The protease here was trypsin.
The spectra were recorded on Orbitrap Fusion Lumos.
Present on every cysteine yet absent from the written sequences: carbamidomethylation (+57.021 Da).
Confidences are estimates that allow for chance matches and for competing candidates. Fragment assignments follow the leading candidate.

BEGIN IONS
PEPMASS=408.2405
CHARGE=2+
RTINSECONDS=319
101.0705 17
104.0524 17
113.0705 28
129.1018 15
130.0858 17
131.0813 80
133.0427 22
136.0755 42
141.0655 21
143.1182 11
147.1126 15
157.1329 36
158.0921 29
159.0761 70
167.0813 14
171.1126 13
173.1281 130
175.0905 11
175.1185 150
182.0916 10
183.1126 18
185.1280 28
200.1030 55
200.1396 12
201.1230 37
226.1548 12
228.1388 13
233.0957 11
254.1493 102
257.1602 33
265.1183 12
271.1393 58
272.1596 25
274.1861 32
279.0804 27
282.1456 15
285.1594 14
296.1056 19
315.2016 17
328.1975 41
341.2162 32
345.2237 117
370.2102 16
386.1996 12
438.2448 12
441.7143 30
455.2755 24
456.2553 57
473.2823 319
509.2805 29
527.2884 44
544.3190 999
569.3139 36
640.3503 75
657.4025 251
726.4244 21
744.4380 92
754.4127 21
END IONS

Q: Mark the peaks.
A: 175.1185 -> y1 +R, 274.1861 -> y2 +V, 345.2237 -> y3 +A, 473.2823 -> y4 +Q, 544.3190 -> y5 +A, 657.4025 -> y6 +I, 744.4380 -> y7 +S, 159.0761 -> b2 +AS, 272.1596 -> b3 +I, 158.0921 -> y1-NH3, 257.1602 -> y2-NH3, 328.1975 -> y3-NH3, 456.2553 -> y4-NH3, 527.2884 -> y5-NH3, 726.4244 -> y7-H2O, 141.0655 -> b2-H2O, 254.1493 -> b3-H2O, 131.0813 -> a2, 143.1182 -> internal AV-CO, 157.1329 -> internal IA-CO, 171.1126 -> internal AV, 173.1281 -> internal SI-CO, 183.1126 -> internal SI-H2O, 185.1280 -> internal IA, 200.1030 -> internal AQ, 201.1230 -> internal SI, 271.1393 -> internal AQA, 370.2102 -> internal AQAV, 101.0705 -> Imm-Q

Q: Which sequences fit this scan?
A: ASIAQAVR (0.99)

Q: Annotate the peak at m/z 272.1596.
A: It is b3 at m/z 272.1596: the first 3 residues (ASI), charge 1+.

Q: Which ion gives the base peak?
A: It is y5 at m/z 544.3190: the last 5 residues (AQAVR), charge 1+.

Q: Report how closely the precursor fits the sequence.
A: The calculated m/z is 408.2403, so the error is +0.4 ppm.